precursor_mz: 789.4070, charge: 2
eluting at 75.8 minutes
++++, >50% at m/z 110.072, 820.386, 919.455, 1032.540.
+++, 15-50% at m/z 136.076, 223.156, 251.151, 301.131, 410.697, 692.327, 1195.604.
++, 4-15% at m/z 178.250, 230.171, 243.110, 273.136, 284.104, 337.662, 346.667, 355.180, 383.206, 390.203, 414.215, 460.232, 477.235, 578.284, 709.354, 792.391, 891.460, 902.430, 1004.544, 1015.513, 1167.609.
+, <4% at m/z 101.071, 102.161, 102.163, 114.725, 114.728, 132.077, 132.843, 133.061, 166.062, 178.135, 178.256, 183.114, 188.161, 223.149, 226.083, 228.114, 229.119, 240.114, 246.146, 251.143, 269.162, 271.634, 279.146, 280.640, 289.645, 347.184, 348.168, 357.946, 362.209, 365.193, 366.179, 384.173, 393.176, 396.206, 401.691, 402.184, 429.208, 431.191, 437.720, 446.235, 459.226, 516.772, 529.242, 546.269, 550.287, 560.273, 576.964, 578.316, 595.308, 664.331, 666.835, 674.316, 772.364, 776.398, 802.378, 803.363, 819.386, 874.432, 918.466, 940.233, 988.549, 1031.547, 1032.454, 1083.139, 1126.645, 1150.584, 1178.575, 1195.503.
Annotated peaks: {"b5": 820.386, "b6": 919.455, "b7": 1032.540, "H immonium": 110.072, "b8": 1195.604, "b4": 692.327, "int. HL": 251.151, "int. YH": 301.131, "int. HL-CO": 223.156, "Y immonium": 136.076, "b3": 578.284, "y3": 383.206, "a6": 891.460, "a5": 792.391, "a8": 1167.609, "int. LYH": 414.215, "int. YH-CO": 273.136, "b2": 477.235, "intact tag": 230.171, "b1": 390.203, "b6-NH3": 902.430, "a7": 1004.544, "int. NQ": 243.110, "b7-NH3": 1015.513, "y3-NH3": 366.179, "a4": 664.331, "a1": 362.209, "y2": 246.146, "y1": 133.061, "b9^2": 666.835, "b5-NH3": 803.363, "y2-NH3": 229.119, "b3-H2O": 560.273, "y3-H2O": 365.193, "b8-NH3": 1178.575, "Q immonium": 101.071, "b4-H2O": 674.316, "b5-H2O": 802.378, "a3": 550.287, "y4": 546.269, "y4-NH3": 529.242, "int. STNQ": 431.191, "b2-H2O": 459.226}
Likeliest peptide: [TMT6plex]-C[Carbamidomethyl]STNQVLYHLN
Est. probability: 0.99
Competing matches: none close
PTMs: a TMT 6/10/11-plex tag on the N-terminus and carbamidomethylation on C1
Calculated mass: 1576.7871 Da
Error: +7.8 ppm
Backbone bonds with an ion: 10 of 10
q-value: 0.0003
Protein match: Aldo/keto reductase (Dhaf_2893, B8FYJ3)
Taxon: Desulfitobacterium hafniense
Neutral mass: 1576.799 Da
Peptide ends: one end was not made by the enzyme

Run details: The sample originates from Desulfitobacterium hafniense DCB-2. The sample: strain: DCB-2; material: cells; extract: OFF-Gel peptide fraction; fraction: 10. Digestion enzyme: trypsin. The fragmentation method was HCD, and the measurements were made on Orbitrap Fusion Lumos.